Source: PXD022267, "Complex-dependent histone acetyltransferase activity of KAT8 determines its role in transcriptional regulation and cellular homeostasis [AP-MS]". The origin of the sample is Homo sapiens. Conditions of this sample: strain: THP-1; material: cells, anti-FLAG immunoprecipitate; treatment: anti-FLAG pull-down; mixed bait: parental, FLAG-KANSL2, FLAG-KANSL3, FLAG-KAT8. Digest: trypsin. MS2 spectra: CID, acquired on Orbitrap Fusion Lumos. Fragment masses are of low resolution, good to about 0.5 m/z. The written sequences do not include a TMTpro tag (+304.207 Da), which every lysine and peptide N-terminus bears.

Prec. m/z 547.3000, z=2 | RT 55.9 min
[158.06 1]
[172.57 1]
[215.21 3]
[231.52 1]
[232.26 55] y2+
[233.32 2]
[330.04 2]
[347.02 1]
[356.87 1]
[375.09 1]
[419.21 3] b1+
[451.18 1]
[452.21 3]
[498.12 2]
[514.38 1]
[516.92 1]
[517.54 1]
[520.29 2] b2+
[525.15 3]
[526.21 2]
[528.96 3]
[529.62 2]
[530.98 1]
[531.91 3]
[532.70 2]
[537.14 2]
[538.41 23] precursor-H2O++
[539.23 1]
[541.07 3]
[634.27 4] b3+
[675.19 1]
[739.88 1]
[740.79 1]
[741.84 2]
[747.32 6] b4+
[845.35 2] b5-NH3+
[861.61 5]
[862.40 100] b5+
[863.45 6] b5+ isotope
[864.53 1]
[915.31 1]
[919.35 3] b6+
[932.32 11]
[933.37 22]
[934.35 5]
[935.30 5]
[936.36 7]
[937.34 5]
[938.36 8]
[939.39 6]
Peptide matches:
* NTNIDGR [very strong]
Modified residues: only the fixed ones
Molecular formula: C38[13C]7H77N13[15N]2O16
Monoisotopic mass: 1092.5848 Da
Mass error: +0.6 ppm
From protein: Small ribosomal subunit protein uS13 (RPS18, P62269)
Precursor neutral mass: 1092.585 Da
Peptide ends: one end was not made by the enzyme
Order not shown by the fragments: none